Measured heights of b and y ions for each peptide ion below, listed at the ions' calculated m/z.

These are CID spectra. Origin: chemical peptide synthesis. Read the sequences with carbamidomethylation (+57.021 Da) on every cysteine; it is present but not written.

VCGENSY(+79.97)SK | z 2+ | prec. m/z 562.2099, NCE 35
234.145[4] (y2) | 260.106[30] (b2) | 317.128[3] (b3) | 404.150[2] (y6++) |
432.660[3] (y7++) | 446.170[13] (b4) | 477.174[9] (y3) | 512.676[80] (y8++) |
647.245[1] (b6) | 678.249[22] (y5) | 807.292[11] (y6) | 864.313[100] (y7) |
890.275[3] (b7) | 977.307[3] (b8) | 1024.344[5] (y8)

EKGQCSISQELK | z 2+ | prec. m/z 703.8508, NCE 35
258.145[6] (b2) | 260.197[21] (y2) | 315.166[4] (b3) | 345.647[3] (b6++) |
359.211[3] (y6++) | 389.239[7] (y3) | 402.727[2] (y7++) | 443.225[3] (b4) |
445.705[2] (b8++) | 482.742[3] (y8++) | 509.735[3] (b9++) | 517.298[12] (y4) |
546.771[8] (y9++) | 574.256[10] (b10++) | 575.282[8] (y10++) | 603.255[9] (b5) |
604.330[59] (y5) | 630.798[9] (b11++) | 639.330[42] (y11++) | 690.288[3] (b6) |
717.414[13] (y6) | 803.372[11] (b7) | 804.446[35] (y7) | 890.404[13] (b8) |
964.477[51] (y8) | 1018.462[5] (b9) | 1092.535[13] (y9) | 1147.505[24] (b10) |
1149.557[100] (y10) | 1260.589[22] (b11) | 1277.652[2] (y11)

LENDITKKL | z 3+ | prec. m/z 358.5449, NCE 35
243.134[11] (b2) | 245.173[2] (y4++) | 260.197[1] (y2) | 301.715[19] (y5++) |
388.292[1] (y3) | 407.719[4] (b7++) | 416.250[69] (y7++) | 472.204[28] (b4) |
480.772[100] (y8++) | 489.340[6] (y4) | 602.424[1] (y5)

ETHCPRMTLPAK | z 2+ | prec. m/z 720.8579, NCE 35
315.203[51] (y3) | 368.156[5] (b3) | 428.287[8] (y4) | 507.218[3] (b8++) |
528.187[13] (b4) | 529.334[5] (y5) | 537.283[13] (y9++) | 563.760[18] (b9++) |
605.813[59] (y10++) | 612.287[18] (b10++) | 625.240[5] (b5) | 647.805[31] (b11++) |
656.337[100] (y11++) | 660.375[8] (y6) | 781.341[3] (b6) | 912.381[3] (b7) |
913.529[44] (y8) | 1013.429[5] (b8) | 1073.559[31] (y9) | 1126.513[82] (b9) |
1294.603[10] (b11)

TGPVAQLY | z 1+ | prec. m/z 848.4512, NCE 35
295.165[2] (y2) | 355.198[4] (b4) | 423.224[11] (y3) | 426.235[12] (b5) |
494.261[8] (y4) | 554.293[30] (b6) | 593.329[2] (y5) | 667.377[100] (b7) |
690.382[26] (y6) | 747.404[1] (y7)

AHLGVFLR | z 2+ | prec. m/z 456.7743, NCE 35
175.119[2] (y1) | 209.103[69] (b2) | 288.203[2] (y2) | 322.187[54] (b3) |
379.209[4] (b4) | 421.256[35] (y7++) | 435.271[12] (y3) | 478.277[8] (b5) |
534.340[5] (y4) | 591.361[84] (y5) | 625.346[2] (b6) | 704.445[100] (y6) |
738.430[3] (b7)

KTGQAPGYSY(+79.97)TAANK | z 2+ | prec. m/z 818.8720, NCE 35
261.156[5] (y2) | 287.171[3] (b3) | 332.193[5] (y3) | 403.230[4] (y4) |
415.230[3] (b4) | 486.267[28] (b5) | 504.278[5] (y5) | 567.237[2] (b10++) |
576.242[13] (y10++) | 583.320[1] (b6) | 611.761[4] (y11++) | 640.341[4] (b7) |
653.279[2] (b12++) | 675.790[2] (y12++) | 688.798[2] (b13++) | 704.301[1] (y13++) |
745.819[4] (b14++) | 747.307[6] (y6) | 754.825[10] (y14++) | 803.405[9] (b8) |
834.339[12] (y7) | 890.437[4] (b9) | 997.403[6] (y8) | 1054.424[13] (y9) |
1133.466[14] (b10) | 1151.477[100] (y10) | 1222.514[14] (y11) | 1234.514[3] (b11) |
1305.551[8] (b12) | 1376.588[15] (b13) | 1407.594[12] (y13) | 1490.631[7] (b14) |
1508.642[5] (y14)

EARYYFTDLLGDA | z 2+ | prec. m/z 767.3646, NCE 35
262.103[3] (y3) | 357.188[4] (b3) | 375.187[9] (y4) | 415.695[1] (b6++) |
466.219[2] (b7++) | 488.271[5] (y5) | 520.251[5] (b4) | 523.733[5] (b8++) |
580.275[32] (b9++) | 603.298[8] (y6) | 636.817[49] (b10++) | 665.327[29] (b11++) |
667.325[6] (y11++) | 683.315[17] (b5) | 702.843[8] (y12++) | 704.346[17] (y7) |
722.841[100] (b12++) | 830.383[14] (b6) | 851.415[11] (y8) | 931.431[13] (b7) |
1014.478[3] (y9) | 1046.458[14] (b8) | 1159.542[29] (b9) | 1177.541[2] (y10) |
1272.626[19] (b10) | 1329.647[5] (b11)

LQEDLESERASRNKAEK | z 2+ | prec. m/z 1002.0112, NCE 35
475.287[1] (y4) | 486.219[1] (b4) | 530.305[3] (y9++) | 586.283[1] (b10++) |
589.330[4] (y5) | 629.799[3] (b11++) | 638.342[8] (y11++) | 702.863[2] (y12++) |
707.850[1] (b12++) | 728.346[2] (b6) | 745.432[2] (y6) | 759.405[56] (y13++) |
764.871[3] (b13++) | 815.378[2] (b7) | 816.919[20] (y14++) | 828.919[12] (b14++) |
832.464[2] (y7) | 864.437[7] (b15++) | 881.440[3] (y15++) | 903.501[7] (y8) |
928.958[100] (b16++) | 944.421[2] (b8) | 945.469[1] (y16++) | 1059.602[8] (y9) |
1100.522[5] (b9) | 1171.559[2] (b10) | 1188.644[5] (y10) | 1258.591[3] (b11) |
1275.676[5] (y11) | 1414.692[3] (b12)

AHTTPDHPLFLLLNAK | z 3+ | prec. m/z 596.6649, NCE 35
209.103[20] (b2) | 218.150[1] (y2) | 310.151[4] (b3) | 332.193[3] (y3) |
380.672[5] (b7++) | 411.199[2] (b4) | 429.199[1] (b8++) | 445.277[7] (y4) |
485.741[8] (b9++) | 514.829[43] (y9++) | 558.361[8] (y5) | 559.275[8] (b10++) |
583.358[8] (y10++) | 615.817[4] (b11++) | 623.278[4] (b6) | 671.445[9] (y6) |
672.359[10] (b12++) | 689.398[22] (y12++) | 728.901[3] (b13++) | 739.922[39] (y13++) |
760.337[19] (b7) | 785.922[2] (b14++) | 790.446[100] (y14++) | 818.513[26] (y7) |
821.441[4] (b15++) | 931.598[4] (y8) | 1028.650[13] (y9)